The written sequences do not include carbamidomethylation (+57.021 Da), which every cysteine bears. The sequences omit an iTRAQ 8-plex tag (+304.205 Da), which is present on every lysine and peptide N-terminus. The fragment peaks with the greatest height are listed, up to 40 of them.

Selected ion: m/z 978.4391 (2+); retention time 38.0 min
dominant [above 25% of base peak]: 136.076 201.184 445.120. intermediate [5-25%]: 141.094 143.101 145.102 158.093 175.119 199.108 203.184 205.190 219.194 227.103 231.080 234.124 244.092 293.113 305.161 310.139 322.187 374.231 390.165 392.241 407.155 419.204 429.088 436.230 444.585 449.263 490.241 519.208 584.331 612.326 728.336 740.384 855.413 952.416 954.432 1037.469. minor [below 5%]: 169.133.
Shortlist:
- SGYQDM[Oxidation]PEYENFR, 0.99
PTMs: oxidation on M6
Formula: C78[13C]7H122N21[15N]O29S
Calculated mass: 1954.8674 Da
Precursor error: -1.9 ppm
Backbone bonds with an ion: 10 of 12
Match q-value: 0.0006
Protein match: Protein transport protein SEC23 (Sec23a, F7F6X6)
Measured neutral mass: 1954.864 Da
Peak annotations: Imm-Y (136.076) | y1 (175.119) | y8-CH4SO (1037.469) | y3 (436.230) | a3 (584.331) | b5 (855.413) | y5 (728.336) | y7 (954.432) | b2 (449.263) | b1 (392.241) | y1-NH3 (158.093) | y3-NH3 (419.204) | b3 (612.326) | y2 (322.187) | int PEY (390.165) | y2-NH3 (305.161) | int YQD (407.155) | int PEYE (519.208) | b4 (740.384)

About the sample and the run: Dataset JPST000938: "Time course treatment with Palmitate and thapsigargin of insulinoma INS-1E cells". The biological source of the sample is Rattus rattus. The sample: material: INS-1E insulinoma cells; strain: INS-1E. Peptides were generated by digestion with trypsin. The instrument in this experiment was LTQ Orbitrap Velos; ions were fragmented by HCD.